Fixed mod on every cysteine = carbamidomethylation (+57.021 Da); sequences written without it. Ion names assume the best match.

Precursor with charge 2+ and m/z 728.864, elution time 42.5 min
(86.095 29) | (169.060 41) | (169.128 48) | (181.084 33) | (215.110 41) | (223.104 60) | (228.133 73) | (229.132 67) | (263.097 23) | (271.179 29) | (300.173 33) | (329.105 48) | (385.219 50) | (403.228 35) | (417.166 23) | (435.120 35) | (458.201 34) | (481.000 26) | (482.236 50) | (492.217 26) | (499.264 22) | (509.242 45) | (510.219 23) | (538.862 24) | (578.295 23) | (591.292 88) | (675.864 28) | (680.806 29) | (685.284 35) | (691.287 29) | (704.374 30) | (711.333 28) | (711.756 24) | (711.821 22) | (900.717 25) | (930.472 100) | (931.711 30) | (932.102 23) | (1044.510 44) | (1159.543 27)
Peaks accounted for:
m/z 403.228: y4
m/z 591.292: y6
m/z 704.374: y7
m/z 930.472: y9
m/z 1044.510: y10
m/z 228.133: b3
m/z 385.219: y4-H2O
m/z 509.242: b7-H2O
m/z 86.095: immonium L/I
Likeliest peptide: GLGAGGNPEIGMNAAK (90%)
Monoisotopic mass: 1455.7140 Da
Share of listed intensity explained: 33%
Backbone bonds with an ion: 6 of 15
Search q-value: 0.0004
Protein: Cell division protein FtsZ-2-2-like protein (L484_015396, W9RNX7)
Precursor neutral mass: 1455.713 Da
Stretches of unproven order: G1-G3, A4-G6, P8-E9, G11-M12, N13-K16

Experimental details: Species: Morus alba. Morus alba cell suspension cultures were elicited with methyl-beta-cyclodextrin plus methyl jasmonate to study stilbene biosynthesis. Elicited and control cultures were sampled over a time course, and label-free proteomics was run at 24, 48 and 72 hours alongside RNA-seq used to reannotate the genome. Recorded for this sample: material: suspension culture cells; extract: total protein, phenol extraction, tryptic digest. The protease used was trypsin. Run on 6550 iFunnel Q-TOF LC/MS, fragmented with CID.